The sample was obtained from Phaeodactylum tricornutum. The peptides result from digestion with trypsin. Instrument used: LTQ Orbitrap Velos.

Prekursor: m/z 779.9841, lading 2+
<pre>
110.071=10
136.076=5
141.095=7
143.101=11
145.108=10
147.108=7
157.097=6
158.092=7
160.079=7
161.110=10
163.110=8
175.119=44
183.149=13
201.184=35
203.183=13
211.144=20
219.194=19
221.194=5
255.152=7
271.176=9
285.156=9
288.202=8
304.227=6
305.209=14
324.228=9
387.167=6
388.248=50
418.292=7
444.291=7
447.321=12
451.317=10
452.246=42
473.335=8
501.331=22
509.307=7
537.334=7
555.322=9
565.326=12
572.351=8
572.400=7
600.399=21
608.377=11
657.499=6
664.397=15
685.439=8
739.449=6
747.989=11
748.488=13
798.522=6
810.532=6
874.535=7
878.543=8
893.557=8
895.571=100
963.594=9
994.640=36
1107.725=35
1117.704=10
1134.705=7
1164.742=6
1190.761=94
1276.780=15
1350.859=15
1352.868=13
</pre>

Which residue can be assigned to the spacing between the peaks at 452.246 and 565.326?
A gap of 113.080 fits leucine or isoleucine (L/I), residue mass 113.084.

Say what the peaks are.
158.092,y1-NH3
175.119,y1
271.176,y2-NH3
285.156,int QGV
288.202,y2
324.228,int PLI
444.291,y4
452.246,b1
501.331,b2-CH4SO
509.307,int PLIQG
537.334,a2
555.322,y5-NH3
565.326,b2
572.351,y5
600.399,b3-CH4SO
608.377,int PLIQGV
664.397,b3
685.439,y6
747.989,prec-CH4SO++
748.488,prec-CH4SO++ isotope
798.522,y7
810.532,b5-CH4SO
874.535,b5
878.543,y8-NH3
895.571,y8
994.640,y9
1107.725,y10

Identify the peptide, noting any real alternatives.
* (itraq8)-M(ox)IVPLIQGVLR: secure, 99%

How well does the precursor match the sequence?
Error -3.0 ppm vs. calculated m/z 779.9864.

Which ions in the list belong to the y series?
y1, y2, y4, y5, y6, y7, y8, y9 and y10.